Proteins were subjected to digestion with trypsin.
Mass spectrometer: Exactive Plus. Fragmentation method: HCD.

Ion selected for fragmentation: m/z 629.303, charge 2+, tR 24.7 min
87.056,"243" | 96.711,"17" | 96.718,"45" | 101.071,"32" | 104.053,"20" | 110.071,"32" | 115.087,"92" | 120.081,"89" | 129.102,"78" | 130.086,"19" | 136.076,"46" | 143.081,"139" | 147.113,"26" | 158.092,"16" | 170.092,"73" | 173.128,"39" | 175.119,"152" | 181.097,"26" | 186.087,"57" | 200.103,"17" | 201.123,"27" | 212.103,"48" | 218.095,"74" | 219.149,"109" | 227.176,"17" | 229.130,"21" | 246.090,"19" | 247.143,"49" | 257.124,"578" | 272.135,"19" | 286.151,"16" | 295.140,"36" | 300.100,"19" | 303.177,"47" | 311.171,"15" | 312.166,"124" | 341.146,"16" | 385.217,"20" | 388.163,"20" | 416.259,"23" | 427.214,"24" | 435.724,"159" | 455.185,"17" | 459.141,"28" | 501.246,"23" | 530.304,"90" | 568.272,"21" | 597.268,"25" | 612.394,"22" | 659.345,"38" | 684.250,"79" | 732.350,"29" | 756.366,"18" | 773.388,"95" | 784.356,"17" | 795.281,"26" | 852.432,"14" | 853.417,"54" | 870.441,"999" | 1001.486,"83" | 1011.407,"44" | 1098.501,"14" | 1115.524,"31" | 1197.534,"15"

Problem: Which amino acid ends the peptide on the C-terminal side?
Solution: It is arginine (R).

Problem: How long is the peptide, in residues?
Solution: Residues: 11.

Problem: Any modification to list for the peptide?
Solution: Negative.

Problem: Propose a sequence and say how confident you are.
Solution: AANMPNENIQR
Estimated probability: 99%

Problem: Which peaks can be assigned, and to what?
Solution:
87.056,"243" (N immonium) | 96.711,"17" (n/a) | 96.718,"45" (n/a) | 101.071,"32" (Q immonium) | 104.053,"20" (M immonium) | 110.071,"32" (n/a) | 115.087,"92" (a2) | 120.081,"89" (n/a) | 129.102,"78" (n/a) | 130.086,"19" (n/a) | 136.076,"46" (n/a) | 143.081,"139" (b2) | 147.113,"26" (n/a) | 158.092,"16" (y1-NH3) | 170.092,"73" (n/a) | 173.128,"39" (n/a) | 175.119,"152" (y1) | 181.097,"26" (n/a) | 186.087,"57" (internal AN) | 200.103,"17" (n/a) | 201.123,"27" (n/a) | 212.103,"48" (internal PN) | 218.095,"74" (internal NM-CO) | 219.149,"109" (n/a) | 227.176,"17" (n/a) | 229.130,"21" (a3) | 246.090,"19" (internal NM) | 247.143,"49" (n/a) | 257.124,"578" (b3) | 272.135,"19" (n/a) | 286.151,"16" (y2-NH3) | 295.140,"36" (n/a) | 300.100,"19" (n/a) | 303.177,"47" (y2) | 311.171,"15" (n/a) | 312.166,"124" (n/a) | 341.146,"16" (internal PNE) | 385.217,"20" (n/a) | 388.163,"20" (b4) | 416.259,"23" (y3) | 427.214,"24" (y7-NH3++) | 435.724,"159" (y7++) | 455.185,"17" (internal PNEN) | 459.141,"28" (n/a) | 501.246,"23" (y8++) | 530.304,"90" (y4) | 568.272,"21" (internal PNENI) | 597.268,"25" (n/a) | 612.394,"22" (n/a) | 659.345,"38" (y5) | 684.250,"79" (n/a) | 732.350,"29" (n/a) | 756.366,"18" (y6-NH3) | 773.388,"95" (y6) | 784.356,"17" (n/a) | 795.281,"26" (n/a) | 852.432,"14" (y7-H2O) | 853.417,"54" (y7-NH3) | 870.441,"999" (y7) | 1001.486,"83" (y8) | 1011.407,"44" (n/a) | 1098.501,"14" (y9-NH3) | 1115.524,"31" (y9) | 1197.534,"15" (n/a)